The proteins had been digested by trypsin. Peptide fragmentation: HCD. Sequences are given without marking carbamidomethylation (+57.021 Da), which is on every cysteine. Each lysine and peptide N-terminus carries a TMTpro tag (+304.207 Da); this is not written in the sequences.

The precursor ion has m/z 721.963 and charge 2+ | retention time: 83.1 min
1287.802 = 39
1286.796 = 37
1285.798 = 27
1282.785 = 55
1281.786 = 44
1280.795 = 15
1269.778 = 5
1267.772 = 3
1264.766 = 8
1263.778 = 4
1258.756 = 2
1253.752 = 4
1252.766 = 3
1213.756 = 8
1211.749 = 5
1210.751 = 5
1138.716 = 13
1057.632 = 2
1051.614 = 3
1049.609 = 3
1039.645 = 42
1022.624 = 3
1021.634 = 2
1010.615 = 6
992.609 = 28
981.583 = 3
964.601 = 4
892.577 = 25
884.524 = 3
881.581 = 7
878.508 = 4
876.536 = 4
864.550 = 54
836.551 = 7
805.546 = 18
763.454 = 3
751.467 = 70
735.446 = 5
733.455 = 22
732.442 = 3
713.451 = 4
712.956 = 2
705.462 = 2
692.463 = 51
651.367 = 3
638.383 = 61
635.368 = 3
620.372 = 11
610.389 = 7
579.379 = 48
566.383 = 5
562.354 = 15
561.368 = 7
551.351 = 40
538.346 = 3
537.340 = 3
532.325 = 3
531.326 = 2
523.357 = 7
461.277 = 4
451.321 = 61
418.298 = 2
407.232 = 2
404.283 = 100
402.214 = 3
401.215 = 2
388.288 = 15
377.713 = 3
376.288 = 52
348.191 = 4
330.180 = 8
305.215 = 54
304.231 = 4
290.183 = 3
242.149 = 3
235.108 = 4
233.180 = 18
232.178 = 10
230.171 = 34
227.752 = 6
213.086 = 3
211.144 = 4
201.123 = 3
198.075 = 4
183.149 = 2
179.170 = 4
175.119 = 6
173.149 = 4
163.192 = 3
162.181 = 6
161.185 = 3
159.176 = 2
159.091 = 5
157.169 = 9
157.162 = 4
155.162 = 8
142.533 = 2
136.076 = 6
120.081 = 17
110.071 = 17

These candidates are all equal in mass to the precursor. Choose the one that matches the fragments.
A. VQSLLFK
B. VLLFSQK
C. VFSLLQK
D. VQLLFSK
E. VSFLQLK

The answer is C.

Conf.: secure, 99%
Marked peaks: 120.081 imm(F), 201.123 SL internal, 235.108 FS internal, 242.149 LQ internal, 305.215 whole tag, 330.180 FSL-H2O internal, 348.191 FSL internal, 376.288 a1, 404.283 b1, 451.321 y1, 461.277 FSLL internal, 523.357 a2, 551.351 b2, 561.368 y2-H2O, 562.354 y2-NH3, 579.379 y2, 610.389 a3, 620.372 b3-H2O, 638.383 b3, 692.463 y3, 712.956 precursor-H2O 2+, 713.451 precursor-NH3 2+, 733.455 b4-H2O, 751.467 b4, 805.546 y4, 836.551 a5, 864.550 b5, 892.577 y5, 992.609 b6, 1021.634 y6-H2O, 1022.624 y6-NH3, 1039.645 y6